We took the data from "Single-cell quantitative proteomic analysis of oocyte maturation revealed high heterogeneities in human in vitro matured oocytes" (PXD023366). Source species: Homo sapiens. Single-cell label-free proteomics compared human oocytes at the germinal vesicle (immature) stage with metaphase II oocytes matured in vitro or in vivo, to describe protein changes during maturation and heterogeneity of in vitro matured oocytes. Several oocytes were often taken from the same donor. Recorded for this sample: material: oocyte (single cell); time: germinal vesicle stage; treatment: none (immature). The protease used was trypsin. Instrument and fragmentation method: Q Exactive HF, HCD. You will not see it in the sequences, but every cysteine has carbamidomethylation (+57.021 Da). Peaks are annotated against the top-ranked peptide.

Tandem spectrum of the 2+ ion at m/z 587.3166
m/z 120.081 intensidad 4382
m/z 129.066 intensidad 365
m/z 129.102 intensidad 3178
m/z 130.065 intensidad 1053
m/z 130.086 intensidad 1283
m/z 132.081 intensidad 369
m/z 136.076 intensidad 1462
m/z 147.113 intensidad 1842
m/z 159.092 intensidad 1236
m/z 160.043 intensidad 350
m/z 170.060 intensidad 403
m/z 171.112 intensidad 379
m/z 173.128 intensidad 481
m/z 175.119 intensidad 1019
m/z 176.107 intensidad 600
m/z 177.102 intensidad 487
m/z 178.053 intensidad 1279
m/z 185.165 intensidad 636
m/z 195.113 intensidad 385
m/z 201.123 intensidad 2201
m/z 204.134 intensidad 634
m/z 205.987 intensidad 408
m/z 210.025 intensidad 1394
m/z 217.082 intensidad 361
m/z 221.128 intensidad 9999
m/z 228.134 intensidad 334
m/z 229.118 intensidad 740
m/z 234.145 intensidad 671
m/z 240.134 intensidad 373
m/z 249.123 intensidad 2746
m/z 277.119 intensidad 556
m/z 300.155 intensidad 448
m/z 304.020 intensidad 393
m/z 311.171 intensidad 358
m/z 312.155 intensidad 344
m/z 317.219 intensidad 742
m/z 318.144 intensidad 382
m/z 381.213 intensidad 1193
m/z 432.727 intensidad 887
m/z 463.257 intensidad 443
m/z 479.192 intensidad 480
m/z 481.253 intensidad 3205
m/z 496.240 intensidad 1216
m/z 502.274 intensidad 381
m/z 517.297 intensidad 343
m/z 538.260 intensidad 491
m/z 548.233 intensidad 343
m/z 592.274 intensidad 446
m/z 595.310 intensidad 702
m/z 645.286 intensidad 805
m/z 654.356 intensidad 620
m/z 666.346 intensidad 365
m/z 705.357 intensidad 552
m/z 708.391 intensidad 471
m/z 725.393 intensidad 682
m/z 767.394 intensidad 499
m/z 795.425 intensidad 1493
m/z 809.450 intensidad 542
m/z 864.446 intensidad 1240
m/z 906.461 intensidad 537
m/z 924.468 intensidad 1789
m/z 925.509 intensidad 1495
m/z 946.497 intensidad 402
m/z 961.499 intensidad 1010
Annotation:
| m/z | ion |
|---|---|
| 147.113 | y1 +K |
| 517.297 | y4 +ELQ |
| 654.356 | y5 +H |
| 725.393 | y6 +A |
| 925.509 | y8 +SL |
| 463.257 | y8++ |
| 249.123 | b2 +TF |
| 129.102 | y1-H2O |
| 130.086 | y1-NH3 |
| 318.144 | b3-H2O |
| 221.128 | a2 |
| 120.081 | immonium F |
Proposed peptide: TFSLAHELQK 99%
Chemical formula: C53H84N14O16; Precursor error: -0.3 ppm; Intensity explained: 41%; Cleavages seen: 5 of 9; Protein match: NACHT, LRR and PYD domains-containing protein 2 (NLRP2, Q9NX02); Organism: Homo sapiens; Neutral mass: 1172.619 Da; Peptide ends: one end was not made by the enzyme